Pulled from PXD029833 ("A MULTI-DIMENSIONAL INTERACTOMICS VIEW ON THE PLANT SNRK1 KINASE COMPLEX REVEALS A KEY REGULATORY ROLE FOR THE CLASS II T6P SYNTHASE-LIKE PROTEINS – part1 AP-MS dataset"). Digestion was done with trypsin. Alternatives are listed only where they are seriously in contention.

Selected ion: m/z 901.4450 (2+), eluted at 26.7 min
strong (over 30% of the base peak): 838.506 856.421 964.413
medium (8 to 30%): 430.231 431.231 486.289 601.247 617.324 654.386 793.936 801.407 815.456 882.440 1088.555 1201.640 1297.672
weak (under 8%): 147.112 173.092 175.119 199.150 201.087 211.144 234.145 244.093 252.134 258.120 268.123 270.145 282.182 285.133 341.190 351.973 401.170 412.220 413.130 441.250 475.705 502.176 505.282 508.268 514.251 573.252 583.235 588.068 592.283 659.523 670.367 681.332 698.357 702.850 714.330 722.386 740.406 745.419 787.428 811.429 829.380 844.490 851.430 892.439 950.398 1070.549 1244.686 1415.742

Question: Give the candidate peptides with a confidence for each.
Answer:
1. AEGEDVIEDVKPTGQSK, 0.99

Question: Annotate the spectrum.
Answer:
- y1, 147.112
- y2, 234.145
- y6, 617.324
- y7, 745.419
- y8, 844.490
- y10, 1088.555
- y11, 1201.640
- y13, 1415.742
- y15++, 801.407
- b2, 201.087
- b5, 502.176
- b6, 601.247
- b7, 714.330
- y10-H2O, 1070.549
- b6-H2O, 583.235
- a2, 173.092
- a6, 573.252
- precursor-H2O++, 892.439